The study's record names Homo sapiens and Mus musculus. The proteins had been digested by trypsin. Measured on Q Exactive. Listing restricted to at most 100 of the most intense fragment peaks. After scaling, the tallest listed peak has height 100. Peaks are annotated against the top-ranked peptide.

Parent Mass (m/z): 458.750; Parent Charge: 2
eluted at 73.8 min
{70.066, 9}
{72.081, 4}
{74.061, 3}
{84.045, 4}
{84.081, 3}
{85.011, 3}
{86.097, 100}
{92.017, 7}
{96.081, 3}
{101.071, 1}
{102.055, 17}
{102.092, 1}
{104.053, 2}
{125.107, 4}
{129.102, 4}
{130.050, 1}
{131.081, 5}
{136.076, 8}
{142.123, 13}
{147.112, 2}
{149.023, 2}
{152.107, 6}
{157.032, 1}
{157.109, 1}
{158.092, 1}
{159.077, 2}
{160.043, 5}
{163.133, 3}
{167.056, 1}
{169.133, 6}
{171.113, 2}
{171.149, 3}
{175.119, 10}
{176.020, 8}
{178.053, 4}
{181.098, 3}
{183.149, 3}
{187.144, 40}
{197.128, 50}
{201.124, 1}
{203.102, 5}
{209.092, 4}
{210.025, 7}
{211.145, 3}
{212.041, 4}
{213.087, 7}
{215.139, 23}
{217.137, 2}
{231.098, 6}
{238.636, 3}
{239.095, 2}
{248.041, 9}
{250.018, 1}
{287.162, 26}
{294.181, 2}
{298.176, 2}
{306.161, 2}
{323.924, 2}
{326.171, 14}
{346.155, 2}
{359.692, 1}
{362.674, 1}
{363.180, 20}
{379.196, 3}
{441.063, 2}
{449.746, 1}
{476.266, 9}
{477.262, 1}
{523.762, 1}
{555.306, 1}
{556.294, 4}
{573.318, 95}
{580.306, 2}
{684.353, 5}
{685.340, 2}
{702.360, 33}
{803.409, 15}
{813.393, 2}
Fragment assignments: 86.097 is immonium L/I, 573.318 is y(5), 197.128 is b(2)-18, 187.144 is a(2), 702.360 is y(6), 287.162 is y(5)^2, 215.139 is b(2), 363.180 is y(3), 102.055 is immonium E, 803.409 is y(7), 326.171 is b(3)-18, 175.119 is y(1), 70.066 is immonium P, 476.266 is y(4), 213.087 is int. TE-18, 231.098 is int. TE, 684.353 is y(6)-18, 203.102 is int. TE-28, 84.045 is immonium E-18, 556.294 is y(5)-17, 74.061 is immonium T, 211.145 is int. PL, 183.149 is int. PL-28, 238.636 is y(4)^2, 346.155 is y(3)-17, 104.053 is immonium M, 685.340 is y(6)-17, 306.161 is y(2), 171.113 is int. LG, 158.092 is y(1)-17, 449.746 is p-18^2, 157.109 is y(1)-18
Ranking:
- LTEPLGMR (confident)
Elemental formula: C39H69N11O12S
Monoisotopic mass: 915.4848 Da
Bond coverage: 7 of 7
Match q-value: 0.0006
Observed mass: 915.485 Da